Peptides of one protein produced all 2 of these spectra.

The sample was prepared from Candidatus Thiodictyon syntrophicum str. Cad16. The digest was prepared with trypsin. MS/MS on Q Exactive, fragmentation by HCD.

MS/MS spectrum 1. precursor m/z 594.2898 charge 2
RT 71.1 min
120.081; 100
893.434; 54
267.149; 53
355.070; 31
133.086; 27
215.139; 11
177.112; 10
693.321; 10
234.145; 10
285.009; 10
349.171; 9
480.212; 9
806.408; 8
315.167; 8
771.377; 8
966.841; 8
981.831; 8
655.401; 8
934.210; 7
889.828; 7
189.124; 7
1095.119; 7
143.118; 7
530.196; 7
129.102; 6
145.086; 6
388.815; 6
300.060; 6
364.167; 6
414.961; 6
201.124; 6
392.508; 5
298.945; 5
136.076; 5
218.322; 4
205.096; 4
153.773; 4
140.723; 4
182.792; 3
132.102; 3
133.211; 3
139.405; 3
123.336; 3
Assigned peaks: 120.081 (imm F), 893.434 (y8), 267.149 (a2), 693.321 (y6), 234.145 (y2), 349.171 (y3), 480.212 (y4), 806.408 (y7), 315.167 (internal-SLN), 129.102 (y1-H2O), 364.167 (b3-H2O), 201.124 (internal-SL)
Proposed sequence: FFSLNVMDSK (prob. 0.99)

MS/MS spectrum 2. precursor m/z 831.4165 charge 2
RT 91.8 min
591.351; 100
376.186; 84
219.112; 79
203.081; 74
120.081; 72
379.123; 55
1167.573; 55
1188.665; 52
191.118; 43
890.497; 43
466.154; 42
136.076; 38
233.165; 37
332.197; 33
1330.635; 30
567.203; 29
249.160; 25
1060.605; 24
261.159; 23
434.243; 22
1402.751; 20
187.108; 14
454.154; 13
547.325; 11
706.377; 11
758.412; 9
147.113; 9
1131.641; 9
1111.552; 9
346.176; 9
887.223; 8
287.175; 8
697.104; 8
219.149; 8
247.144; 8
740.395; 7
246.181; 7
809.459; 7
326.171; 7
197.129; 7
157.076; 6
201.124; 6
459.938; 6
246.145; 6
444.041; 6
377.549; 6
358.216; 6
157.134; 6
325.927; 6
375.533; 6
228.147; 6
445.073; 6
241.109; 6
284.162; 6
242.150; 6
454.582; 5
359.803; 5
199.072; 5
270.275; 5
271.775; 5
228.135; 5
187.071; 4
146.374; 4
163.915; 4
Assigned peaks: 219.112 (b2), 120.081 (imm F), 1167.573 (y11), 191.118 (a2), 136.076 (imm Y), 332.197 (b3), 1330.635 (y12), 434.243 (y4), 547.325 (y5), 147.113 (y1), 246.181 (y2), 809.459 (y7)
Proposed sequence: FALYGDADYVLGMVK (prob. 0.99)

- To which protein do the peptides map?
  Nitrogenase molybdenum-iron protein beta chain (THSYN_08875, A0A2K8U641).

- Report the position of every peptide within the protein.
  FFSLNVMDSK (207-216), FALYGDADYVLGMVK (367-381).

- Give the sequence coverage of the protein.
  25 of the 523 residues, or 5%.